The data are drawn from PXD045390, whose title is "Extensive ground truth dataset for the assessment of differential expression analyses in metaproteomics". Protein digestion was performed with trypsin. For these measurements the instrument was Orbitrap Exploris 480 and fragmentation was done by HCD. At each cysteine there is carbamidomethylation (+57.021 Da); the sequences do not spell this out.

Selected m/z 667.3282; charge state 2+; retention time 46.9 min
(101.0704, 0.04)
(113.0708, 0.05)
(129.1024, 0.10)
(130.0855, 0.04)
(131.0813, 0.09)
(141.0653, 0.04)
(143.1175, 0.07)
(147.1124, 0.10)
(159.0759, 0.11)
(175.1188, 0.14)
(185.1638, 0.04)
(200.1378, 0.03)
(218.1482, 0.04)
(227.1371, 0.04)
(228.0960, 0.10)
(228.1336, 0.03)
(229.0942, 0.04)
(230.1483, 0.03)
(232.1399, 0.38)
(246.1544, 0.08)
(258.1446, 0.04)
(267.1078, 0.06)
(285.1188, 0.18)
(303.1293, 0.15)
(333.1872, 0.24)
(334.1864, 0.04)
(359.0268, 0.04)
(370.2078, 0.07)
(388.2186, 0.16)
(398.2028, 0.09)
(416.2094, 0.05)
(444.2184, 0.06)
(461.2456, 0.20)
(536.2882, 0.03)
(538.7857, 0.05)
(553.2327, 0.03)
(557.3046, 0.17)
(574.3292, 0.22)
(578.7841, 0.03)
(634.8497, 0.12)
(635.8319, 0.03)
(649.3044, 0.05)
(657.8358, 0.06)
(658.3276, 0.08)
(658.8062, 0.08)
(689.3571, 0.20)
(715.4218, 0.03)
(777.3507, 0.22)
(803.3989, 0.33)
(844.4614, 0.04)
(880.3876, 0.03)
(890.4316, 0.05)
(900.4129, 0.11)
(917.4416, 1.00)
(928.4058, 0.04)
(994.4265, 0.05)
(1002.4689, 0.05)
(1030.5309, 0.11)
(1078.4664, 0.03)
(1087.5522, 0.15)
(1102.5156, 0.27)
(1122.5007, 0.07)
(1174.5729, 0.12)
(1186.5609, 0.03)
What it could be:
1. GTSGINNDLQSAR isolated at M+1 (very likely, 90%)
2. VRENYDLPDGR (long shot, 5%)
The evidence is split between these peptides.
Mods: none
Chemical formula: C52H89N19O22
Calculated mass: 1331.6430 Da
Explained intensity: 63%
Cleavages seen: 11 of 12
Neutral mass: 1332.642 Da (M+1 peak)
Fragment matches, assuming the first: 101.0704 (imm. Q) | 131.0813 (a2) | 141.0653 (b2-18) | 159.0759 (b2) | 175.1188 (y1) | 200.1378 (int(IN-28)) | 228.0960 (b3-18) | 228.1336 (int(IN)) | 229.0942 (int(NN)) | 246.1544 (y2) | 258.1446 (int(SGI)) | 285.1188 (b4-18) | 303.1293 (b4) | 333.1872 (y3) | 388.2186 (a5) | 398.2028 (b5-18) | 416.2094 (b5) | 444.2184 (y4-17) | 461.2456 (y4) | 557.3046 (y5-17) | 574.3292 (y5) | 578.7841 (y11-18^2+) | 689.3571 (y6) | 803.3989 (y7) | 900.4129 (y8-17) | 917.4416 (y8) | 1030.5309 (y9) | 1087.5522 (y10) | 1174.5729 (y11)